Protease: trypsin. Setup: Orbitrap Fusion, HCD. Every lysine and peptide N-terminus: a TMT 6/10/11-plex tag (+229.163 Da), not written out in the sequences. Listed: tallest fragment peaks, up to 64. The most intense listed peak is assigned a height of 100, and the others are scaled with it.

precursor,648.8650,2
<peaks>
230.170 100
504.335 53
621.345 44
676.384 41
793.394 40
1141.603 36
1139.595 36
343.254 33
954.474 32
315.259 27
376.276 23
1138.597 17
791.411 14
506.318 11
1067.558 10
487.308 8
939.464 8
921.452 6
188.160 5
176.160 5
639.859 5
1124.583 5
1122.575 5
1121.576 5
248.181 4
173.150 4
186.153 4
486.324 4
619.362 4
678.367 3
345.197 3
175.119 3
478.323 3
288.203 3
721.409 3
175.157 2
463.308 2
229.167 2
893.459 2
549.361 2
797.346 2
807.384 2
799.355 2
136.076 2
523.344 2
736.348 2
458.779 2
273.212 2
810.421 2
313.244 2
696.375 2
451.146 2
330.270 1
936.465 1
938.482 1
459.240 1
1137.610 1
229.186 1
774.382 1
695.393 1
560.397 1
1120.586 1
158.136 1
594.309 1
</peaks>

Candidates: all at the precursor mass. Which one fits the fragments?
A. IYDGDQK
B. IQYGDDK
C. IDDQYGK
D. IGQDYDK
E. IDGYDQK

Best fit: A
b and y ions matched to peaks: 12 for A, 4 for B, 4 for C, 4 for D and 8 for E.

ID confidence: almost certain
Ions assigned:
ion	m/z
immonium Y	136.076
cleaved tag	230.170
a1	315.259
b1	343.254
y1	376.276
internal YDGD	451.146
a2	478.323
y2-H2O	486.324
y2-NH3	487.308
y2	504.335
b2	506.318
y3	619.362
b3	621.345
p-H2O²⁺	639.859
y4	676.384
b4	678.367
y5-NH3	774.382
y5	791.411
b5	793.394
a6	893.459
b6	921.452
y6-H2O	936.465
y6	954.474